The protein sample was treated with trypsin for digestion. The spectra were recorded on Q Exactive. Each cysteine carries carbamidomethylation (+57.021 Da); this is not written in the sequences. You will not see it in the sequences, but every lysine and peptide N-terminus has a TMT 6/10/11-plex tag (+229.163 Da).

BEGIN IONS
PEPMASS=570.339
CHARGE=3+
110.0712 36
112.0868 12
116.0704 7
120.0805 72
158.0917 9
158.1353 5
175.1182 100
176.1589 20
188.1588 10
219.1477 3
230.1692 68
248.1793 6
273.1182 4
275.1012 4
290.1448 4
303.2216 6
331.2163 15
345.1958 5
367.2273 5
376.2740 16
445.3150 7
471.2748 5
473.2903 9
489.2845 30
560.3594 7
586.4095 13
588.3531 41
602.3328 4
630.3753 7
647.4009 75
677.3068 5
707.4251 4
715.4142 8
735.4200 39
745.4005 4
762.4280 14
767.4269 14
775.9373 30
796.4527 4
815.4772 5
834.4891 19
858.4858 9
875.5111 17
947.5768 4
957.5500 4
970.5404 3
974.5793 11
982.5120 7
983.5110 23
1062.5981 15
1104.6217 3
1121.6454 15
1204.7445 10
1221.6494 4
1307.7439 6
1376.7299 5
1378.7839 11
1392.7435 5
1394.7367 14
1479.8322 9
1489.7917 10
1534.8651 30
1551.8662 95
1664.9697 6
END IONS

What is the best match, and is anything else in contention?
TASVFVLDKDR (near certain, 99%)

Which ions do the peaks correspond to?
175.1182 = y(1), 647.4009 = y(3), 120.0805 = imm F, 230.1692 = intact tag, 588.3531 = b(4), 735.4200 = b(5), 489.2845 = b(3), 834.4891 = b(6), 875.5111 = y(5), 1121.6454 = y(7), 331.2163 = b(1), 1062.5981 = b(8), 762.4280 = y(4), 112.0868 = imm R-NH3, 974.5793 = y(6), 1378.7839 = y(10), 473.2903 = int DK, 858.4858 = y(5)-NH3, 158.0917 = y(1)-NH3, 560.3594 = a(4), 630.3753 = y(3)-NH3, 1307.7439 = y(9), 303.2216 = a(1), 471.2748 = b(3)-H2O, 707.4251 = a(5), 745.4005 = y(4)-NH3, 947.5768 = b(7), 957.5500 = y(6)-NH3, 273.1182 = y(2)-NH3, 290.1448 = y(2), 1104.6217 = y(7)-NH3